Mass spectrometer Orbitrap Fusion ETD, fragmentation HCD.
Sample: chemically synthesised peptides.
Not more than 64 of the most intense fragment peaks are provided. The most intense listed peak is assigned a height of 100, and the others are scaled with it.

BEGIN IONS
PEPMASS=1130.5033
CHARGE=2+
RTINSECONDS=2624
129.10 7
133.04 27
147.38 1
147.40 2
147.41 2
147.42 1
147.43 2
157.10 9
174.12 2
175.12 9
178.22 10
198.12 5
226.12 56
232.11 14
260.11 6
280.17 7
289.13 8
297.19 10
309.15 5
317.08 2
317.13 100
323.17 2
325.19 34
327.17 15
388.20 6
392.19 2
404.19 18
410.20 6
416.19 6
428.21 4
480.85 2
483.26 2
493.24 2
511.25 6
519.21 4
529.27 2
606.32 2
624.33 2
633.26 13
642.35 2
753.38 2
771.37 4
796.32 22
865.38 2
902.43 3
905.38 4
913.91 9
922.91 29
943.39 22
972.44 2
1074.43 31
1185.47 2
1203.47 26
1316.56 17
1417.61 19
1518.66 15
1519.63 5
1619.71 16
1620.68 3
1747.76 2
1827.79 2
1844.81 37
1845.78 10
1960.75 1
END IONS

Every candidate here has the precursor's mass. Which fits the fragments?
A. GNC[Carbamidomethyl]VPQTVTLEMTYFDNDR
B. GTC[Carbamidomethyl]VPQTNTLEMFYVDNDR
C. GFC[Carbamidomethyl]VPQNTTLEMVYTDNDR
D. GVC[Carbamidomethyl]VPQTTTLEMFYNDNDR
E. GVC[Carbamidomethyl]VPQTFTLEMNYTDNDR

D, i.e. GVC[Carbamidomethyl]VPQTTTLEMFYNDNDR. Matches among the b and y ions: 3 for A, 3 for B, 3 for C, 19 for D and 12 for E.

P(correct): 99%
Assignments:
129.10: a2
133.04: imm C(cam)
157.10: b2
175.12: y1
198.12: int. PQ-CO
226.12: int. PQ
232.11: int. VC[Carbamidomethyl]-CO
260.11: int. VC[Carbamidomethyl]
289.13: a3
309.15: int. PQT-H2O
317.13: b3
325.19: int. VPQ
327.17: int. PQT
388.20: a4
404.19: y3
416.19: b4
428.21: int. PQTT
519.21: y4
529.27: int. PQTTT
633.26: y5
642.35: int. PQTTTL
796.32: y6
865.38: y14-H2O^2+
913.91: y15-H2O^2+
922.91: y15^2+
943.39: y7
972.44: y16^2+
1074.43: y8
1185.47: y9-H2O
1203.47: y9
1316.56: y10
1417.61: y11
1518.66: y12
1619.71: y13
1747.76: y14
1827.79: y15-NH3
1844.81: y15